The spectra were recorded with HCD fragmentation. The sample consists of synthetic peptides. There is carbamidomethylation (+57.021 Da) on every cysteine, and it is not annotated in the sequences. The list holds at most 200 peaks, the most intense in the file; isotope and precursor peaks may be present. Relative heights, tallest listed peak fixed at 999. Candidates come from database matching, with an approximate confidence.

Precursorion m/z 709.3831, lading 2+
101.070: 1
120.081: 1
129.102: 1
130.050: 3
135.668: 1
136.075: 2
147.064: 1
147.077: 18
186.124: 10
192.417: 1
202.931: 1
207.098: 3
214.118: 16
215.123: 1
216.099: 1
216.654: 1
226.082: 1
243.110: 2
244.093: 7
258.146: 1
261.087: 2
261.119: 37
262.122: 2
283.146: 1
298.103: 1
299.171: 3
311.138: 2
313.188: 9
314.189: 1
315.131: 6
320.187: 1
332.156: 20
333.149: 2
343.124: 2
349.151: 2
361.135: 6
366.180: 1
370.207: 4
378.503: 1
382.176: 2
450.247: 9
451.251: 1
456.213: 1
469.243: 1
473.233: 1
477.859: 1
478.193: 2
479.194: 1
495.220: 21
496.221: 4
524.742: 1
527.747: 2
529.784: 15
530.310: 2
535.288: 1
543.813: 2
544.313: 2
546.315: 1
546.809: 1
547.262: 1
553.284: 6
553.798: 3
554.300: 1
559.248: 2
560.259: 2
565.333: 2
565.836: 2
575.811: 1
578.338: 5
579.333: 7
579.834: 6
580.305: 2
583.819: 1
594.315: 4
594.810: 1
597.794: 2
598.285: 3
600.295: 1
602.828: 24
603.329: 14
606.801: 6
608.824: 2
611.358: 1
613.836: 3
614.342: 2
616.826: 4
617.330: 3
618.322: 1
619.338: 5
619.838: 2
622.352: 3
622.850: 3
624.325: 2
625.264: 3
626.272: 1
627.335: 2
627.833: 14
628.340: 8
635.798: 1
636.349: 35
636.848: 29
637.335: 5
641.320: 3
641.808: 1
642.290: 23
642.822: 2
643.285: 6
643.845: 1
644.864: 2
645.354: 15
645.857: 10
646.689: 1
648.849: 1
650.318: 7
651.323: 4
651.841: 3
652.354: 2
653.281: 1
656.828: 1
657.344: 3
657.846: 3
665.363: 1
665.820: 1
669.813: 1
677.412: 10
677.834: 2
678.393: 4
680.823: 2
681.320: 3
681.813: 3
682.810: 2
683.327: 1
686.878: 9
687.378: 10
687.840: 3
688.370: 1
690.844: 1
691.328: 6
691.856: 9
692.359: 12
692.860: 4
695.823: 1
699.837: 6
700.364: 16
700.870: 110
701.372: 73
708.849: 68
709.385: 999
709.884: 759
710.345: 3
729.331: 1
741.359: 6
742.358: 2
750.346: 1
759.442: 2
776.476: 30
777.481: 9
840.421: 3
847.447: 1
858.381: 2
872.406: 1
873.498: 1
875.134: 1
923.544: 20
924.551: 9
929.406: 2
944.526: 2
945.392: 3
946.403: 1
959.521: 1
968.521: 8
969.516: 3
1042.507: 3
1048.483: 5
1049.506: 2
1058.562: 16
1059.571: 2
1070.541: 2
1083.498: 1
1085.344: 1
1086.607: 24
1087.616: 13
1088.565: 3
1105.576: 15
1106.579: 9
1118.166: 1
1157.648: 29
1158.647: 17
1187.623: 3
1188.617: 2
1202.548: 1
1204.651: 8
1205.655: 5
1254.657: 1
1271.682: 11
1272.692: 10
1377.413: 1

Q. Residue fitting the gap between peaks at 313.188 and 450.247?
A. A difference of 137.059 is observed; it matches histidine (H), residue mass 137.059.

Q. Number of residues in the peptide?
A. 12 residues.

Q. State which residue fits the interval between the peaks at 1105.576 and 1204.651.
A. Gap: 99.075 | Match: valine (V) | Residue mass: 99.068

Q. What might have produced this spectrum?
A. NVVHKVVFYANQ (0.99)

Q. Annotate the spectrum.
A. 147.08 is y1; 261.12 is y2; 332.16 is y3; 495.22 is y4; 642.29 is y5; 741.36 is y6; 840.42 is y7; 968.52 is y8; 1105.58 is y9; 1204.65 is y10; 602.83 is y10(2+); 652.35 is y11(2+); 214.12 is b2; 313.19 is b3; 450.25 is b4; 578.34 is b5; 677.41 is b6; 776.48 is b7; 923.54 is b8; 1086.61 is b9; 543.81 is b9(2+); 1157.65 is b10; 579.33 is b10(2+); 1271.68 is b11; 636.35 is b11(2+); 130.05 is y1-NH3; 243.11 is y2-H2O; 244.09 is y2-NH3; 315.13 is y3-NH3; 478.19 is y4-NH3; 625.26 is y5-NH3; 1088.57 is y9-NH3; 1187.62 is y10-NH3; 594.32 is y10-NH3(2+); 643.85 is y11-NH3(2+); 759.44 is b7-NH3; 535.29 is b9-NH3(2+); 1254.66 is b11-NH3; 627.34 is b11-H2O(2+); 627.83 is b11-NH3(2+); 186.12 is a2; 700.87 is p-NH3(2+); 709.39 is p(2+); 283.15 is int. FY-CO; 311.14 is int. FY; 349.15 is int. YAN; 382.18 is int. FYA; 496.22 is int. FYAN; 101.07 is Imm-Q; 120.08 is Imm-F; 136.08 is Imm-Y; 215.12 is b2 13C; 262.12 is y2 13C; 314.19 is b3 13C; 451.25 is b4 13C; 479.19 is y4-NH3 13C; 544.31 is b9(2+) 13C; 579.83 is b10(2+) 13C; 603.33 is y10(2+) 13C; 626.27 is y5-NH3 13C; 628.34 is b11-NH3(2+) 13C; 636.85 is b11(2+) 13C; 701.37 is p-NH3(2+) 13C; 709.88 is p(2+) 13C; 742.36 is y6 13C; 777.48 is b7 13C; 924.55 is b8 13C; 969.52 is y8 13C; 1087.62 is b9 13C; 1106.58 is y9 13C; 1158.65 is b10 13C; 1188.62 is y10-NH3 13C; 1205.66 is y10 13C; 1272.69 is b11 13C

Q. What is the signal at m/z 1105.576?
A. That peak, m/z 1105.576, is y9: the last 9 residues (HKVVFYANQ), charge 1+.

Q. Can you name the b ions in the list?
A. b2, b3, b4, b5, b6, b7, b8, b9, b10 and b11.

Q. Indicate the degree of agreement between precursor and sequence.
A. Theory gives m/z 709.3830; the error is then +0.2 ppm.